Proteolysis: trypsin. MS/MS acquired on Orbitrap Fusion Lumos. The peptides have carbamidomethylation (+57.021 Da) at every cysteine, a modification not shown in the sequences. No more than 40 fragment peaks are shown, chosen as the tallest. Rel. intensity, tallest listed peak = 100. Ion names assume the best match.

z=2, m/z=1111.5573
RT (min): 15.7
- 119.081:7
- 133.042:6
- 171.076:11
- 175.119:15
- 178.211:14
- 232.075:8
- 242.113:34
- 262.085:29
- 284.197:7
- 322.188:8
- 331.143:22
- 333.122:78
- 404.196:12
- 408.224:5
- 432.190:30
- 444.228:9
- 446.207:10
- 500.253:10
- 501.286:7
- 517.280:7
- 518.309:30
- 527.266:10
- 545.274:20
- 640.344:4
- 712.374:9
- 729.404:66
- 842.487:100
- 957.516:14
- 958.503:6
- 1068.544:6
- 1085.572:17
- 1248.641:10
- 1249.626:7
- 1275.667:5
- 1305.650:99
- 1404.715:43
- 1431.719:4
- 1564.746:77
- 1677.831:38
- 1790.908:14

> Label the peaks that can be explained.
imm. C(cam): 133.042
y1+: 175.119
internal CA: 232.075
b2+: 262.085
internal AVL: 284.197
y2+: 322.188
internal CAV: 331.143
b3+: 333.122
a4+: 404.196
internal PNPV: 408.224
b4+: 432.190
internal CAVL: 444.228
y4-NH3+: 501.286
a5+: 517.280
y4+: 518.309
b5-H2O+: 527.266
b5+: 545.274
b6-H2O+: 640.344
y6-NH3+: 712.374
y6+: 729.404
y7+: 842.487
y8+: 957.516
y9-NH3+: 1068.544
y9+: 1085.572
y10+: 1248.641
y11+: 1305.650
y12+: 1404.715
y13+: 1564.746
y14+: 1677.831
y15+: 1790.908

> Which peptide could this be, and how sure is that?
TCAVLLCVGYQDLPNPVFR
Chance of being right: 99%
Alternative assignments: none

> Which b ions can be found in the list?
b2, b3, b4 and b5.

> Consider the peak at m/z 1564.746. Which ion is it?
m/z: 1564.746 | Ion: y13+ | Description: the last 13 residues (CVGYQDLPNPVFR), charge 1+

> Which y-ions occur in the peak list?
y1, y2, y4, y6, y7, y8, y9, y10, y11, y12, y13, y14 and y15.

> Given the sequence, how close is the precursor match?
The calculated m/z equals 1111.5585; accordingly, the error equals -1.0 ppm.